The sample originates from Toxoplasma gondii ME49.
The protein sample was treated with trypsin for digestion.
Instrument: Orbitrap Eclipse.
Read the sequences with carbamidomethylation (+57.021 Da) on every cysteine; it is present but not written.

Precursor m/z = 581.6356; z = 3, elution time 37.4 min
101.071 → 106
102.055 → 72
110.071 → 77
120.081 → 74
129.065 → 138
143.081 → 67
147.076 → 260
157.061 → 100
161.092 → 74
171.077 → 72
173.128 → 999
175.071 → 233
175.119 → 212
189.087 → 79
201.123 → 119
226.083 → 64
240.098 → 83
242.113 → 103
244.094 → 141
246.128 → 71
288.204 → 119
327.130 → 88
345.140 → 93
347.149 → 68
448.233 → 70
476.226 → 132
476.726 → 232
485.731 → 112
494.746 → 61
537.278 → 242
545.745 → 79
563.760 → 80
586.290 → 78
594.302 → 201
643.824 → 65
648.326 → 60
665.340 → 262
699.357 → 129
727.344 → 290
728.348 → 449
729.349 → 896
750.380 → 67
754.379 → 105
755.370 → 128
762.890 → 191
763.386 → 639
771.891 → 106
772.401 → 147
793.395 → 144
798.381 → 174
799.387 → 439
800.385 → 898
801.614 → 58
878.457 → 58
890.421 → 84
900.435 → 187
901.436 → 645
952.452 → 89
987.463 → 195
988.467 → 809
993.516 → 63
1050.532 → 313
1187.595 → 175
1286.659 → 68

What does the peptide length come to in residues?
Peptide length = 15 residues.

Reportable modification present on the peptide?
No, none to report.

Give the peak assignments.
101.07 [Imm-Q] | 110.07 [Imm-H] | 120.08 [Imm-F] | 173.13 [a2] | 175.12 [y1] | 201.12 [b2] | 537.28 [y4] | 594.30 [y10 2+] | 665.34 [y5] | 762.89 [y13-H2O 2+] | 771.89 [y13 2+] | 793.40 [y6] | 993.52 [y8] | 1050.53 [y9] | 1187.60 [y10] | 1286.66 [y11]

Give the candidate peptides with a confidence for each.
  SIQQVHGSLQQSFQR, 0.99